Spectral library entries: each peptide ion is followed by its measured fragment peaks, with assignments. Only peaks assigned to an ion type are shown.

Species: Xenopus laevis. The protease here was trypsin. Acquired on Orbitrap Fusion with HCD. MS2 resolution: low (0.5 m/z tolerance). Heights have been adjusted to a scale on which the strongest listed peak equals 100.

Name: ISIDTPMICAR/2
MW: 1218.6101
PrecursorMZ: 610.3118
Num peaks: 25
173.1 56 a2
175.1 14 y1
201.1 46 b2
229.1 22 y2-NH3
331.2 14 y3-H2O
345.7 18 y6²⁺
396.3 13 y7²⁺
411.2 7 b4-H2O
462.2 11 y4
593.2 15 y5
594.2 5 y5 iso1
673.3 12 y6-NH3
690.3 100 y6
691.3 44 y6 iso1
791.3 56 y7
792.4 25 y7 iso1
888.4 7 y8-H2O
906.3 63 y8
907.3 36 y8 iso1
1001.4 5 y9-H2O
1002.4 6 y9-NH3
1019.5 30 y9
1089.5 5 y10-NH3
1106.5 42 y10
1107.6 37 y10 iso1
P(correct): 99%